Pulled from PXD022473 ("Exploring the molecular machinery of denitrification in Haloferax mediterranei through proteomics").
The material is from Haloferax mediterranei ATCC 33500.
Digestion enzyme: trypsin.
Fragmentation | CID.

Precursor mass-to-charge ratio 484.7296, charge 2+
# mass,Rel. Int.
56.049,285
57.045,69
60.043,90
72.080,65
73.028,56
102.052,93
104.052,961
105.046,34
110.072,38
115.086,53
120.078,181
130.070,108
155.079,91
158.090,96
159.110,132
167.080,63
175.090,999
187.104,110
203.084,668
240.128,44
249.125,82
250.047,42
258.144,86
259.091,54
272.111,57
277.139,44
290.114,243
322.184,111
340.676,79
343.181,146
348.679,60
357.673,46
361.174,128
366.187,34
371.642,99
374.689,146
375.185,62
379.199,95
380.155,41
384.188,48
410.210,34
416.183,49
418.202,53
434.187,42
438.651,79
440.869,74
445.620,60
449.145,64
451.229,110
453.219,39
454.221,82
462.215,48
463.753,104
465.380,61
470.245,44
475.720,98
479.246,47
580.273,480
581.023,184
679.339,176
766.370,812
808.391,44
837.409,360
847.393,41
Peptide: MASVEEFR - secure, 99%
Modified residues: none | Calculated monoisotopic mass: 967.4433 Da | Error: +1.4 ppm | Share of listed intensity explained: 61% | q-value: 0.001 | Taxon: Haloferax mediterranei | Measured neutral mass: 967.445 Da
Assigned peaks: imm. S 60.043 | imm. V 72.080 | imm. M 104.052 | imm. F 120.078 | y1-NH3 158.090 | a2 175.090 | b2 203.084 | internal ASV 258.144 | internal EE 259.091 | b3 290.114 | y2 322.184 | y3 451.229 | precursor-H2O(2+) 475.720 | y4 580.273 | y5 679.339 | y6 766.370 | y7 837.409